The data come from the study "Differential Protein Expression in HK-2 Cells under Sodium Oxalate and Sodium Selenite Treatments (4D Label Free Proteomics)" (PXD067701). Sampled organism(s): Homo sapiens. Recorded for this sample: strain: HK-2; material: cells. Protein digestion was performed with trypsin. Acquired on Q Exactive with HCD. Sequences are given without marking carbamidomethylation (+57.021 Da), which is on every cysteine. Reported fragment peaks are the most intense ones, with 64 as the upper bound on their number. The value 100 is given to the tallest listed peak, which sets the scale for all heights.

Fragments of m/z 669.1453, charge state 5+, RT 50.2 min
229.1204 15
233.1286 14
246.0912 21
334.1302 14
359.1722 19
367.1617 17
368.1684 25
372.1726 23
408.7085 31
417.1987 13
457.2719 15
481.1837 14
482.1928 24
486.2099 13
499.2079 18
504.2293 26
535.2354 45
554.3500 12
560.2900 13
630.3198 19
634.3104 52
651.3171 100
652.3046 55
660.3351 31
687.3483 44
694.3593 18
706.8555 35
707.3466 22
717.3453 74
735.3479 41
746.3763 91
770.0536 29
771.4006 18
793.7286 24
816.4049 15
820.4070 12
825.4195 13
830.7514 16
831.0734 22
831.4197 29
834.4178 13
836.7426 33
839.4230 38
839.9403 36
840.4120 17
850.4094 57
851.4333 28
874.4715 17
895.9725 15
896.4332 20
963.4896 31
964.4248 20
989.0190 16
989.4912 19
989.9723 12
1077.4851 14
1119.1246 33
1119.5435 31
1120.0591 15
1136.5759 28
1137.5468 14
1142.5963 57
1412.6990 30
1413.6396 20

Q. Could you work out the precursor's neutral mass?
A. By the relation M = (m/z − 1.00728) × 5, M is 3340.690 Da.

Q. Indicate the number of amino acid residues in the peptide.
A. A total of 29 residues.

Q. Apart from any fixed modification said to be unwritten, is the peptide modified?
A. The answer is no.

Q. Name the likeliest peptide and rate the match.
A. HAYYVTVEAAPYWLHKPQSHLYGPGETAR
Certainty: secure
Close rivals: n/a

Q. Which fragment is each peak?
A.
  229.1204 internal-VE
  359.1722 b6-H2O++
  372.1726 b3
  408.7085 b7-H2O++
  417.1987 y8-NH3++
  535.2354 b4
  560.2900 internal-PYWL
  630.3198 y6
  634.3104 b5
  687.3483 y7
  706.8555 y13++
  717.3453 b6-H2O
  735.3479 b6
  746.3763 y19+++
  770.0536 y20+++
  793.7286 b20+++
  816.4049 b7-H2O
  831.4197 b21+++
  834.4178 b7
  836.7426 y22+++
  839.4230 y15++
  850.4094 y8
  895.9725 y16++
  963.4896 y9
  989.0190 y17++
  1412.6990 y13

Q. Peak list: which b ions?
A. b3, b4, b5, b6, b7, b20 and b21.

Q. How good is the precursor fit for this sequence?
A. Taking 669.1356 as the calculated m/z, the error equals +14.4 ppm.

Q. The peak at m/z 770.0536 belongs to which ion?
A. The identity of the m/z 770.0536 peak is y20+++: the last 20 residues (APYWLHKPQSHLYGPGETAR), charge 3+.